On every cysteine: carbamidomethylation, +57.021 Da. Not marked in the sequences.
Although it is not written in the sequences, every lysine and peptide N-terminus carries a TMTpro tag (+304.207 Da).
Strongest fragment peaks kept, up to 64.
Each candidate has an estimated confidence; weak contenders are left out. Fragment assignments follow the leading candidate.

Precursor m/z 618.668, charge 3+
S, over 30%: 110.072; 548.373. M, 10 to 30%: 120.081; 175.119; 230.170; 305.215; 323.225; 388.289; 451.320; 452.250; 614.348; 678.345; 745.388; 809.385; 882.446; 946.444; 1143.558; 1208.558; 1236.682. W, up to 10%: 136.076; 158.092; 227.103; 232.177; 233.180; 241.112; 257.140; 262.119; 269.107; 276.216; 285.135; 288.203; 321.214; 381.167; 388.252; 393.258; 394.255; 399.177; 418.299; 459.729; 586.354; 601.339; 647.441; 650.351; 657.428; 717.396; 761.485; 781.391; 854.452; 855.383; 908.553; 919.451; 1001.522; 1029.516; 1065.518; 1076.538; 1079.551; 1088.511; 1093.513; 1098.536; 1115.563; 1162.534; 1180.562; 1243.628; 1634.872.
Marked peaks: 451.320 y1 +K, 548.373 y2 +P, 647.441 y3 +V, 761.485 y4 +N, 908.553 y5 +F, 452.250 b1 +M(ox), 678.345 b3 +PE, 809.385 b4 +M, 946.444 b5 +H, 1093.513 b6 +F, 614.348 b3-CH4SO, 745.388 b4-CH4SO, 882.446 b5-CH4SO, 1029.516 b6-CH4SO, 1143.558 b7-CH4SO, 650.351 a3, 781.391 a4, 1065.518 a6, 227.103 internal PE, 241.112 internal MH-CO, 257.140 internal HF-CO, 262.119 internal FN, 269.107 internal MH, 285.135 internal HF, 399.177 internal HFN, 110.072 H immonium, 120.081 F immonium, 305.215 whole tag
Leading candidate: M(ox)PEMHFNVPK
Estimated confidence: confident, 99%
Other candidates: -
Modifications: oxidation on M1; Molecular formula: C71[13C]14H134N16[15N]4O21S2; Calculated mass: 1852.9825 Da; Explained intensity: 70%; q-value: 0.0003; Source protein: LOW QUALITY PROTEIN: neuroblast differentiation-associated protein AHNAK-like (LOC103063636, A0A9F5N5L0); Stretches of unproven order: P2-E3

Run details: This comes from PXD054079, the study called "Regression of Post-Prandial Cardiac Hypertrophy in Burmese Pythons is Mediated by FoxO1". Sample: Python bivittatus. The sample: material: heart ventricle tissue; mixed: pooled feeding timepoints (TMT multiplex). Digest: trypsin. The instrument used was Q Exactive HF-X. Note that fragments of known charge are reported as if singly charged.